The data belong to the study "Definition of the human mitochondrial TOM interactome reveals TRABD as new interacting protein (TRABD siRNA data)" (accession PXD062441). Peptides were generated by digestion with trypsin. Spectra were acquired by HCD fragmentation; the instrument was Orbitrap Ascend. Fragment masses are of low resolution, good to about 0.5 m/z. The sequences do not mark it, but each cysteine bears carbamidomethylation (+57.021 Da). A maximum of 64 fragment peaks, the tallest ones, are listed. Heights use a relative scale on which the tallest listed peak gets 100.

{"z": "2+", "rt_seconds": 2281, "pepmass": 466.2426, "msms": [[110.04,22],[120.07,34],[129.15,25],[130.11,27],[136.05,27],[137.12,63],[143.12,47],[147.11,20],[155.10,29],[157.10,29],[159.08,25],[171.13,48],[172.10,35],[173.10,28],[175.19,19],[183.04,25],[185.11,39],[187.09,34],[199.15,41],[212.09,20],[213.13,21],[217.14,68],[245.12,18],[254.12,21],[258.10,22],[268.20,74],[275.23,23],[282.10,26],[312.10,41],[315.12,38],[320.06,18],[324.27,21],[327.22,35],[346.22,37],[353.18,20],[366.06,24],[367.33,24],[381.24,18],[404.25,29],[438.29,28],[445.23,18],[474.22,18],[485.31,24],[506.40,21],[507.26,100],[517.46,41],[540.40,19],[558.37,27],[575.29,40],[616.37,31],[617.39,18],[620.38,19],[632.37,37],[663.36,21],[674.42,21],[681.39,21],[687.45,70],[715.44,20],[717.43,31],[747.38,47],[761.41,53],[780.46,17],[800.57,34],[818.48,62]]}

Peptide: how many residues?
Peptide length = 8 residues.

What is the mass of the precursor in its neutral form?
With 1.00728 as the proton mass, (m/z − 1.00728) × 2 = 930.471 Da.

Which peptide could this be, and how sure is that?
IADFGLCK[+8.0142]
Assignment confidence: 99%

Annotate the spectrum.
F immonium 120.07, y1-H2O 137.12, y1 155.10, a2 157.10, b2 185.11, b3-H2O 282.10, y2 315.12, y4 485.31, y5 632.37, y6 747.38, y7 818.48

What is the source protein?
Serine/threonine-protein kinase N1 (PKN1, Q16512), residues 756 to 763 (not unique: other genes encoding it, 2).

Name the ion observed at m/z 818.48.
You are looking at y7 at m/z 818.48, which corresponds to the last 7 residues (ADFGLCK), charge 1+.

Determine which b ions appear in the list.
b2.

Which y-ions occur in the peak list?
y1, y2, y4, y5, y6 and y7.